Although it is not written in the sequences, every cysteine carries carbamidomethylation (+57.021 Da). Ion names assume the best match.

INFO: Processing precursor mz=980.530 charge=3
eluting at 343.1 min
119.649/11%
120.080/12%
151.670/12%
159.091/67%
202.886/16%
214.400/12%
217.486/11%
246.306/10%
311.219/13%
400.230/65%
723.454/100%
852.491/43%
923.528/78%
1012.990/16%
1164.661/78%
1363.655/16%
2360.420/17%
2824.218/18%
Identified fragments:
* 120.080 = immonium F
* 159.091 = immonium W
* 400.230 = y4+
* 723.454 = y7+
* 852.491 = y8+
* 923.528 = y9+
* 1164.661 = y12+
* 1363.655 = b12+
Proposed peptide: FLNLYGTPDNIDIWIGAIAEPLLPGAR (low)
Observed mass: 2938.568 Da

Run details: The sample material stems from Homo sapiens. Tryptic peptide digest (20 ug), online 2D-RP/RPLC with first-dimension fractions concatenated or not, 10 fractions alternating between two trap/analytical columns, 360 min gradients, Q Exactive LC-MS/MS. The sample: fraction: 05. The proteins had been digested by trypsin. The fragments were produced by HCD.